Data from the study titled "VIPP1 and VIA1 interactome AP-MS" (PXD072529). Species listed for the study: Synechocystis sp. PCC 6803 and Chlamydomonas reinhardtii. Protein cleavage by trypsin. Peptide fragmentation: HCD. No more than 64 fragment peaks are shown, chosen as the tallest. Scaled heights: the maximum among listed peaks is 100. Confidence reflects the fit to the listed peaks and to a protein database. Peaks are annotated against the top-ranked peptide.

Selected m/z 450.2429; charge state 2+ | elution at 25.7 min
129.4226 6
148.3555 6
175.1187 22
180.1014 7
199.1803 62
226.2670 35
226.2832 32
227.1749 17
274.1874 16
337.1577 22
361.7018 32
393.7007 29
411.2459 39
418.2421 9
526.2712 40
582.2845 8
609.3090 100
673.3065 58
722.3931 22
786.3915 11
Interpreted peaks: 175.1187 -> y1 | 274.1874 -> y2 | 411.2459 -> y3 | 526.2712 -> y4 | 673.3065 -> y5 | 337.1577 -> y5++ | 786.3915 -> y6 | 393.7007 -> y6++ | 227.1749 -> b2 | 609.3090 -> y5-CH4SO | 722.3931 -> y6-CH4SO | 361.7018 -> y6-CH4SO++ | 199.1803 -> a2 | 418.2421 -> precursor-CH4SO++
Proposed sequence: LLM(ox)DHVR
Estimated confidence: almost certain, 99%
Modified residues: oxidation on M3; Molecular formula: C38H66N12O11S; Calculated mass: 898.4695 Da; Share of listed intensity explained: 84%; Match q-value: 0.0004; Protein's organism: Chlamydomonas reinhardtii; Order not shown by the fragments: none